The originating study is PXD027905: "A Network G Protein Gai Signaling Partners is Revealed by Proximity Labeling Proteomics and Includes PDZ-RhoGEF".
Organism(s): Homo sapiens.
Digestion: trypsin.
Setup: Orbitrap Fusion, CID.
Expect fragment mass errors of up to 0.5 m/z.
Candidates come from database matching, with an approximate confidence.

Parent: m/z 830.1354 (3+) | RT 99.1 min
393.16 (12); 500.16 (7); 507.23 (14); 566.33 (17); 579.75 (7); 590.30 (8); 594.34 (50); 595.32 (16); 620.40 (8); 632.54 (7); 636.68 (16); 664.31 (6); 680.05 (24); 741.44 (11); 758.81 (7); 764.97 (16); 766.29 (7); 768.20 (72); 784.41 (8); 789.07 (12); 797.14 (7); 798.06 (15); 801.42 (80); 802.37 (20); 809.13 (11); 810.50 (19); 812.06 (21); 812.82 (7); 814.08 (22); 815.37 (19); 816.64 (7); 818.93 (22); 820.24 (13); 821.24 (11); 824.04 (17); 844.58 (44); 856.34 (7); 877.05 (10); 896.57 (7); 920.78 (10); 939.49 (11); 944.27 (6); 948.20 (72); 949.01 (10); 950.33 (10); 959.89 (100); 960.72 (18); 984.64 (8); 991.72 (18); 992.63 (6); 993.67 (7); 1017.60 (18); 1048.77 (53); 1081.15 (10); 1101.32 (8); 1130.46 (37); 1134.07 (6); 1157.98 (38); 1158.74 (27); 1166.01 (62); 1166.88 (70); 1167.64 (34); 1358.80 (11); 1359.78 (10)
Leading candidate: [TMT6plex]-YNSPPTQLSLK[TMT6plex]PNSQSLR
Confidence in the match: very strong
PTMs: a TMT 6/10/11-plex tag on the N-terminus and a TMT 6/10/11-plex tag on K11
Molecular formula: C104[13C]8H184N28[15N]2O33
Theoretical neutral mass: 2487.3851 Da
Error: -0.3 ppm
Share of listed intensity explained: 44%
Bonds covered: 12 of 17
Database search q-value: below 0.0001
Source protein: DENN domain-containing protein 2B (DENND2B, P78524)
Position in protein: 537-554
Taxon: Homo sapiens
Neutral mass: 2487.384 Da
Residues whose order the peaks leave open: P4-Q7, P12-N13, Q15-S16
Peak labels: 393.16 b1, 507.23 b2, 566.33 a3, 590.30 y5, 594.34 b3, 595.32 b3 isotope, 632.54 y15^3, 636.68 y9^2, 680.05 y10^2, 784.41 y7-NH3, 801.42 y7, 802.37 y7 isotope, 844.58 b11^2, 948.20 y15^2, 950.33 b13^2, 984.64 b14-H2O^2, 991.72 y16^2, 993.67 b14^2, 1017.60 b7, 1048.77 y17^2, 1101.32 b16^2, 1157.98 b17^2, 1158.74 y8, 1358.80 y10, 1359.78 y10 isotope